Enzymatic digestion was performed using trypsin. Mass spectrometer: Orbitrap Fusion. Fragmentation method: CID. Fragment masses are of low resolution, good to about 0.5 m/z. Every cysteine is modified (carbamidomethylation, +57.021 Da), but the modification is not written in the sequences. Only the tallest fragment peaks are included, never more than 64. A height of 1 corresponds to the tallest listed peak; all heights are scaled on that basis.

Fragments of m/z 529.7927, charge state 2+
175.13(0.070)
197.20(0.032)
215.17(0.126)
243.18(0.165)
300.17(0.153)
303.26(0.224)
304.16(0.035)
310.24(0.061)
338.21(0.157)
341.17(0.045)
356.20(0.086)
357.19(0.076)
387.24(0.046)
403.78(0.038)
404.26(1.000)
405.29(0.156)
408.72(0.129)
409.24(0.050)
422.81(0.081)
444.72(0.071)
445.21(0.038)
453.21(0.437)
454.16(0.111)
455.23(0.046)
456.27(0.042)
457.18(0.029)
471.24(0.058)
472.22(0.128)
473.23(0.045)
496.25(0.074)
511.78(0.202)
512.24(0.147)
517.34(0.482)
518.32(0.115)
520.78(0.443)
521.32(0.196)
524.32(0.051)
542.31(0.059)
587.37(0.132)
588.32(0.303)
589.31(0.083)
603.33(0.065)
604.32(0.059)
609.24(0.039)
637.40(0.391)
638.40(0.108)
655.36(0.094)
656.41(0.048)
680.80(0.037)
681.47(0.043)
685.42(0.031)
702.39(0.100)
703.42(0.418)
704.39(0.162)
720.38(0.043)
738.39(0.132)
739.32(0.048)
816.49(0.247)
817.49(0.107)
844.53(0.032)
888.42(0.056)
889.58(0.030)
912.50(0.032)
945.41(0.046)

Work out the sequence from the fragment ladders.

The neutral mass calculated from the precursor m/z 529.7927 and charge 2+ is 1057.571 Da.

With water plus a proton (19.018) as the starting point, the y ladder from the C-terminus reads:
y1 175.13: +156.11 = R
y2 303.26: +128.13 = K/Q
y3 404.26: +101.00 = T
y4 517.34: +113.08 = L/I
y5 588.32: +70.98 = A
y6 703.42: +115.10 = D
y7 816.49: +113.07 = L/I
How far from the last y ion to MH+? 242.09 = maybe E + L/I, or K/Q + N; order not shown

b series | from N-terminus | start H+ (1.007):
b2 243.18: +242.17 = maybe E + L/I, or K/Q + N; order not shown
b3 356.20: +113.02 = L/I
b4 471.24: +115.04 = D
b5 542.31: +71.07 = A
b6 655.36: +113.05 = L/I
Whole peptide (MH+, less water) minus the last b ion: 385.21 = an unresolved gap

These steps get as far as (242.17 Da)LDALT(K/Q)R, leaving the gaps open. Each L may be isoleucine.

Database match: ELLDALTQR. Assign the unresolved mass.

242.17 = EL (calculated 242.127)
The peptide's calculated mass is 1057.577 Da.

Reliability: confident, 99%
Annotation: y1 = 175.13 | a2 = 215.17 | b2 = 243.18 | y2 = 303.26 | b3-H2O = 338.21 | b3 = 356.20 | y3-NH3 = 387.24 | y3 = 404.26 | y3 M+1 = 405.29 | y7^2 = 408.72 | b4-H2O = 453.21 | b4-H2O M+1 = 454.16 | b4 = 471.24 | y4 = 517.34 | y4 M+1 = 518.32 | parent-H2O^2 = 520.78 | b5-H2O = 524.32 | b5 = 542.31 | y5 = 588.32 | y5 M+1 = 589.31 | b6-H2O = 637.40 | b6-H2O M+1 = 638.40 | b6 = 655.36 | b6 M+1 = 656.41 | y6-H2O = 685.42 | y6 = 703.42 | y6 M+1 = 704.39 | b7-H2O = 738.39 | b7-H2O M+1 = 739.32 | y7 = 816.49 | y7 M+1 = 817.49 | y8-NH3 = 912.50